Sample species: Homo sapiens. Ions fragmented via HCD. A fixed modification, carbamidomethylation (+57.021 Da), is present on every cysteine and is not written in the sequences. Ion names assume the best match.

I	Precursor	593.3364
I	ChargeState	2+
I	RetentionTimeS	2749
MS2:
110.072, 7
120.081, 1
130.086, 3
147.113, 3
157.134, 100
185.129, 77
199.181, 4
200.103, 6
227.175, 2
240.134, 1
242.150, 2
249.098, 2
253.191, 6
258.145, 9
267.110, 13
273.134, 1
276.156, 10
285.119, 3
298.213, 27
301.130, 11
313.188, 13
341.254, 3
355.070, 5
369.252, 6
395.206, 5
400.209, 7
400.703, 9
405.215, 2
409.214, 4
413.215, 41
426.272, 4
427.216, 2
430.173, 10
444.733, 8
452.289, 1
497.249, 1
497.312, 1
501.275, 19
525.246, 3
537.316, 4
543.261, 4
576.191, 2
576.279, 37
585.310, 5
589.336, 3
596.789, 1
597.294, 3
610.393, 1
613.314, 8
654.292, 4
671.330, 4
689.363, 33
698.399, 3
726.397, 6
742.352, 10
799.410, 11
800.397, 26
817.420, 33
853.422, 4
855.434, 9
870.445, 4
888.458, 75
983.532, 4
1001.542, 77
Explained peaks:
Imm-H: 110.072
y1-NH3: 130.086
y1: 147.113
a2: 157.134
b2: 185.129
int. IL-CO: 199.181
int. AQ: 200.103
int. IL: 227.175
int. QL: 242.150
int. HE-H2O: 249.098
y2-H2O: 258.145
int. HE: 267.110
int. YH-CO: 273.134
y2: 276.156
b3: 298.213
int. YH: 301.130
int. LAQ: 313.188
a4: 341.254
b4: 369.252
y3-H2O: 395.206
y6-H2O²⁺: 400.209
y6-NH3²⁺: 400.703
int. QLY: 405.215
y6²⁺: 409.214
y3: 413.215
int. ILAQ: 426.272
int. YHE: 430.173
y7²⁺: 444.733
b5: 497.312
y8²⁺: 501.275
y4: 576.279
b6: 610.393
y5: 689.363
y6-H2O: 799.410
y6-NH3: 800.397
y6: 817.420
y7-H2O: 870.445
y7: 888.458
y8-H2O: 983.532
y8: 1001.542
Proposed peptide: AILAQLYHEK (0.99)
Calculated monoisotopic mass: 1184.6554 Da
Matched intensity: 88%
Observed mass: 1184.658 Da
Stretches of unproven order: A1-I2